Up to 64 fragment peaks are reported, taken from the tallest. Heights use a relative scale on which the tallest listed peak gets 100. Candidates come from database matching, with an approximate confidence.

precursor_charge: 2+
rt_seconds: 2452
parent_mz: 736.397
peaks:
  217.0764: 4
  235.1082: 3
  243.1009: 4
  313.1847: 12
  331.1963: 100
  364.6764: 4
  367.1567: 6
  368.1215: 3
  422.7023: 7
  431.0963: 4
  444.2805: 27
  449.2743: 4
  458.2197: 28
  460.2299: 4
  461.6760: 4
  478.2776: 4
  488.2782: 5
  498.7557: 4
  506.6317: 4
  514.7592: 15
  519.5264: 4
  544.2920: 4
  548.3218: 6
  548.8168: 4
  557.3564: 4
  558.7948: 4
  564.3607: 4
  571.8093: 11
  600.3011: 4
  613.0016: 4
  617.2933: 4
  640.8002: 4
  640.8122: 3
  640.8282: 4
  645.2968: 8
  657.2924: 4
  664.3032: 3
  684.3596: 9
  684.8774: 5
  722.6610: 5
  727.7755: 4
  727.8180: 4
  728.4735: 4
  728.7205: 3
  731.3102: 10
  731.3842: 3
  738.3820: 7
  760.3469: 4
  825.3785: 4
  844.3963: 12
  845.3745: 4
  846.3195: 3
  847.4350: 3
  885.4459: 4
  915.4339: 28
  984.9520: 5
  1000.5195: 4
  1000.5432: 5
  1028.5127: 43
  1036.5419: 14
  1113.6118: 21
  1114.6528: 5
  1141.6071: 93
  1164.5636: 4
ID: (+57.02)-RVC(+57.02)EEIAIIPSK
Confidence: speculative
Next best: RVC(+57.02)EE(+57.02)IAIIPSK [speculative]; RVC(+57.02)E(+57.02)EIAIIPSK [speculative]
Measured neutral mass: 1470.779 Da
What each peak is for the leading candidate:
y3-H2O 313.1847
y3 331.1963
b6++ 422.7023
y4 444.2805
b7++ 458.2197
b8++ 514.7592
y5 557.3564
b5 731.3102
b6 844.3963
b7 915.4339
a8 1000.5195
b8 1028.5127
a9 1113.6118
b9 1141.6071

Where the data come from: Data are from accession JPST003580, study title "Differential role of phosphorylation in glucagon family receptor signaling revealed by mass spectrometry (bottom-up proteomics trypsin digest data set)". The analysed material came from Homo sapiens. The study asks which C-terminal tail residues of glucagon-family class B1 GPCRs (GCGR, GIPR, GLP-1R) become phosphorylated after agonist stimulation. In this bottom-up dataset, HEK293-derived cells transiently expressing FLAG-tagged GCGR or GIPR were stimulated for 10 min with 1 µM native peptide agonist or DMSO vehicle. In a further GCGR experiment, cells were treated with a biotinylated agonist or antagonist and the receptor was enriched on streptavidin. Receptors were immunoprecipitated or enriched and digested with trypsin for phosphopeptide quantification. Experimental condition: strain: FreeStyle 293-F; material: cells; treatment: biotinylated GCGR agonist; dose: 1 µM; time: 10 min. Proteins were subjected to digestion with trypsin.